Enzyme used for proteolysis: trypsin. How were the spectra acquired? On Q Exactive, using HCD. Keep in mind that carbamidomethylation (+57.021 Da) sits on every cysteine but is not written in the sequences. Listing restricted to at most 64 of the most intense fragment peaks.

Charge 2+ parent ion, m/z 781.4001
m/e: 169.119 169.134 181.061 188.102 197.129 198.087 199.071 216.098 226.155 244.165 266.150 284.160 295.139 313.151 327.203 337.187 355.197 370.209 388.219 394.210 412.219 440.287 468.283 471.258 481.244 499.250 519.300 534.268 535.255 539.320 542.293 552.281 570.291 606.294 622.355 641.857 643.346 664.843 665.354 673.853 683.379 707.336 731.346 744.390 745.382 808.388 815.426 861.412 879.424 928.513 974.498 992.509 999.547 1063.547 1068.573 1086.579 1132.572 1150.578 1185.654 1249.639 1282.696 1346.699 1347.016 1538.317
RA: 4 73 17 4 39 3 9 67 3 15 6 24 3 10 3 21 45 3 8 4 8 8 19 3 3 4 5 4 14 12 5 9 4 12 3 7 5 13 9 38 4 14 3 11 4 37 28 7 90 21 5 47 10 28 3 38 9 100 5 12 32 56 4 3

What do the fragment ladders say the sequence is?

The neutral mass of the precursor (m/z 781.4001, 2+) is 1560.786 Da.

For the y series, read from the C-terminus and start from water plus a proton (19.018):
y2 244.165: +225.147 = perhaps K + P (order unknown)
y4 388.219: +144.054 = perhaps G + S (order unknown)
y5 535.255: +147.036 = M(+15.99)
y6 606.294: +71.039 = A
y7 707.336: +101.042 = T
y8 808.388: +101.052 = T
y9 879.424: +71.036 = A
y10 992.509: +113.085 = L/I
y11 1063.547: +71.038 = A
y12 1150.578: +87.031 = S
y13 1249.639: +99.061 = V
y14 1346.699: +97.060 = P
From the last y ion to the whole peptide (MH+): 215.09 = perhaps N + T, or Q + S (order unknown)

b series, reading in from the N-terminus, initial value a proton (1.007):
b2 216.098: +215.091 = perhaps N + T, or Q + S (order unknown)
b3 313.151: +97.053 = P
b4 412.219: +99.068 = V
b5 499.250: +87.031 = S
b6 570.291: +71.041 = A
b7 683.379: +113.088 = L/I

Combined: <gap 215.091>PVSALATTAM[+15.9949]<gap 144.054><gap 225.147>. These steps give only the mass of each gap. L is written for L/I.

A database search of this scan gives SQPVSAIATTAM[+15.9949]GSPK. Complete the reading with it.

SQ weighs 215.091, for the gap of 215.091.
GS weighs 144.053, for the gap of 144.054.
PK weighs 225.148, for the gap of 225.147.
Peptide mass: 1560.782 Da (calculated).

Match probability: 99%
Assignments: 244.165 [y2]; 388.219 [y4]; 535.255 [y5]; 606.294 [y6]; 707.336 [y7]; 808.388 [y8]; 879.424 [y9]; 992.509 [y10]; 1063.547 [y11]; 1150.578 [y12]; 1249.639 [y13]; 1346.699 [y14]; 673.853 [y14++]; 216.098 [b2]; 313.151 [b3]; 412.219 [b4]; 499.250 [b5]; 570.291 [b6]; 683.379 [b7]; 226.155 [y2-H2O]; 370.209 [y4-H2O]; 744.390 [y8-CH4SO]; 815.426 [y9-CH4SO]; 861.412 [y9-H2O]; 928.513 [y10-CH4SO]; 974.498 [y10-H2O]; 999.547 [y11-CH4SO]; 1086.579 [y12-CH4SO]; 1132.572 [y12-H2O]; 1185.654 [y13-CH4SO]; 1282.696 [y14-CH4SO]; 641.857 [y14-CH4SO++]; 664.843 [y14-H2O++]; 198.087 [b2-H2O]; 199.071 [b2-NH3]; 295.139 [b3-H2O]; 394.210 [b4-H2O]; 481.244 [b5-H2O]; 552.281 [b6-H2O]; 188.102 [a2]; 471.258 [a5]; 542.293 [a6]; 169.134 [int. PV-CO]; 197.129 [int. PV]; 266.150 [int. PVS-H2O]; 284.160 [int. PVS]; 355.197 [int. PVSA]; 468.283 [int. PVSAI]; 539.320 [int. PVSAIA]